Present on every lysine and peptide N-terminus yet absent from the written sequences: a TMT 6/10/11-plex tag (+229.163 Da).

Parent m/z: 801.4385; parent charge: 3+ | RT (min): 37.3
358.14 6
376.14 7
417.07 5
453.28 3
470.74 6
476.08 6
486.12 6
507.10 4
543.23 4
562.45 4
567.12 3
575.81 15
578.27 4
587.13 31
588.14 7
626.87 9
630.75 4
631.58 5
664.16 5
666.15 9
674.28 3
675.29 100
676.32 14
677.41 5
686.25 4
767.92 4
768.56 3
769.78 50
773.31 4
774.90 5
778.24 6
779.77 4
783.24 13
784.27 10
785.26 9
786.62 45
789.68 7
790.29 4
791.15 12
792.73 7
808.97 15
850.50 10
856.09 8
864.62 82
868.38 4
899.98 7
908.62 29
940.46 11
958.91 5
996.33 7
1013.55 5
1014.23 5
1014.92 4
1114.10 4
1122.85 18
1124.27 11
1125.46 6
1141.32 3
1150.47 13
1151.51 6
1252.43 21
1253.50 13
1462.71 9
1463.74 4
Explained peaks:
376.14: y1
470.74: y6 2+
486.12: b2
507.10: y2
575.81: y8 2+
578.27: y3
587.13: b3
588.14: b3 isotope
626.87: b9 2+
666.15: b4-H2O or b10-H2O 2+
675.29: y4
676.32: y4 isotope
767.92: y11 2+
791.15: b12-H2O 2+
864.62: b13 2+
868.38: b6
908.62: y14 2+
940.46: y6
958.91: y15 2+
996.33: b7
1124.27: b8
1125.46: b8 isotope
1150.47: y8
1151.51: y8 isotope
1252.43: b9
1253.50: b9 isotope
1462.71: b11
1463.74: b11 isotope
Candidate peptides: {"QQTPPSQQQPLHQPAMK": "99%"}
Modifications: only the fixed ones | Formula: C99[13C]8H174N28[15N]2O30S | Precursor mass error: -0.2 ppm | Matched intensity: 60% | Cleavages seen: 11 of 16 | Order not fixed by the main ion series: Q1-Q2, P4-S6, P10-L11, H12-Q13

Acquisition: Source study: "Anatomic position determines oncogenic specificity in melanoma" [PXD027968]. Source species: Homo sapiens. Sample conditions: strain: WM3918; material: melanoma cells; genotype: CRKL overexpression; extract: anti-V5 immunoprecipitation; multiplexed groups: V5-tagged CRKL bait (6 replicates) and untagged CRKL control (5 replicates). The enzyme used for digestion was trypsin. These are CID spectra acquired on Orbitrap Fusion Lumos. MS2 resolution: low (0.5 m/z tolerance).